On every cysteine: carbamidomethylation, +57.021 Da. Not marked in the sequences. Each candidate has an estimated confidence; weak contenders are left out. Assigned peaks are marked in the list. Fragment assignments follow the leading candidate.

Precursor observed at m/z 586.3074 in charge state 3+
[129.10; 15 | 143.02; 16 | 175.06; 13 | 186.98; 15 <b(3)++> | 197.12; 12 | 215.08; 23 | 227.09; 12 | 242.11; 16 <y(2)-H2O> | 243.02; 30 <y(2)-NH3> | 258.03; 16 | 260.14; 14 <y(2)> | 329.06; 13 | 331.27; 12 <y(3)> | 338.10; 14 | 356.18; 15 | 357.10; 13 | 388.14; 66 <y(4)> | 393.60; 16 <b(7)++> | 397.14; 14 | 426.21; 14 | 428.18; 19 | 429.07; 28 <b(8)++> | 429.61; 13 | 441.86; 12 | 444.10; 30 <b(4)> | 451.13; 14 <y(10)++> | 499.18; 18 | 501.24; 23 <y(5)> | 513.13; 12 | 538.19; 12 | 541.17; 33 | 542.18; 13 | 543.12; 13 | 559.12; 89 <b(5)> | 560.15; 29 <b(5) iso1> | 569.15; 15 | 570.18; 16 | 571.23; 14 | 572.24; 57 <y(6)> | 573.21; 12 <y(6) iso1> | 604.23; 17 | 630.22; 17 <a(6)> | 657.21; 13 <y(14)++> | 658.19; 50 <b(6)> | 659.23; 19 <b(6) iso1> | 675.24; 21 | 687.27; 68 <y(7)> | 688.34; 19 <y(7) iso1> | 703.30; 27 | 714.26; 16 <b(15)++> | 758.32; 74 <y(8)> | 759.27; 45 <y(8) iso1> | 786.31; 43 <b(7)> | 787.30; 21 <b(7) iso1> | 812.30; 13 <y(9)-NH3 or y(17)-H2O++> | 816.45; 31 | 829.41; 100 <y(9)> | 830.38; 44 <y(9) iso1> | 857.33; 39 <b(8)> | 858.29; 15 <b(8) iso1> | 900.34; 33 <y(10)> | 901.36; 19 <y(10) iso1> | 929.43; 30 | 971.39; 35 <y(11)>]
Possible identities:
- DKEADVQAAAADAIGALK [99%]
Bond coverage: 14 of 17
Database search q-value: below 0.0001
Protein match: PBS lyase HEAT-like repeat (Tery_2239, Q112V6)
Position in protein: 80-97
Taxon: Trichodesmium erythraeum
Order taken from the database: D1-E3, L17-K18

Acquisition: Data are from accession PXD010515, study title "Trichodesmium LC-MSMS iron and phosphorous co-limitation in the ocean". The sample material stems from Trichodesmium erythraeum IMS101. Digestion protease: trypsin. Which instrument? Orbitrap Fusion. Low-resolution MS/MS; allow 0.5 m/z on fragment masses.